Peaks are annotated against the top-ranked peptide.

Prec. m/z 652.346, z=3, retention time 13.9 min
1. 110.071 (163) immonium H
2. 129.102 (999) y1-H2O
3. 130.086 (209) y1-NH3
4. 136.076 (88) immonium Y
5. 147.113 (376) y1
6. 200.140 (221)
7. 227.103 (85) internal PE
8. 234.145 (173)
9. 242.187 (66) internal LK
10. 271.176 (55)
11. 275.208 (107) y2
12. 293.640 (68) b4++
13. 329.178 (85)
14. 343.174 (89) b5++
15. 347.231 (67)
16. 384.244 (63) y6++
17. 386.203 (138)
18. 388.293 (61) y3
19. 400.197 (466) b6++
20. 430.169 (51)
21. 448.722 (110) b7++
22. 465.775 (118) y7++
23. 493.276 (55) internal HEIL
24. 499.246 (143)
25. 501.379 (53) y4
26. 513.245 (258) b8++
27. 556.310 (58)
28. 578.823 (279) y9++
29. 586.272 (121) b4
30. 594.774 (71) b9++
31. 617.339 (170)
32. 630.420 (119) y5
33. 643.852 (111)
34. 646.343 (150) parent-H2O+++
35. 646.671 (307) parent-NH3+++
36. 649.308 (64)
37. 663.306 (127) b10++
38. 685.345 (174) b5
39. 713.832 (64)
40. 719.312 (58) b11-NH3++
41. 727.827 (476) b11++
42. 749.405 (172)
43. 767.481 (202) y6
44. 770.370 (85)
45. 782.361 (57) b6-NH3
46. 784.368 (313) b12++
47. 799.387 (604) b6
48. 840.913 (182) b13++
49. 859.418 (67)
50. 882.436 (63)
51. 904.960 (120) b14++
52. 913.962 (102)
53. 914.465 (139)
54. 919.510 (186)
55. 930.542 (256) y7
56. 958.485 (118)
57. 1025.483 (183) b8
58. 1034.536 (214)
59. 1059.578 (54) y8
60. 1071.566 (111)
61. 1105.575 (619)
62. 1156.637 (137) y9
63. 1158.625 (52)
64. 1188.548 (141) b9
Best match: HRYEVNPEYHEILKK (99%)
Modifications: none; Elemental formula: C89H135N25O25; Cleavages seen: 11 of 14; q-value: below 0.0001; Neutral mass: 1954.016 Da; Order taken from the database: H1-E4

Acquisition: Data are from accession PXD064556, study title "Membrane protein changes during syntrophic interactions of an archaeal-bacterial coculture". The study covers Nitratidesulfovibrio vulgaris str. Hildenborough and Methanococcus maripaludis S2. Experimental condition: treatment: monoculture; material: whole cells; medium: CCMA medium, anaerobic, 37 °C; time: stationary phase. Protein cleavage by trypsin. Instrument and fragmentation method: Orbitrap Exploris 480, HCD.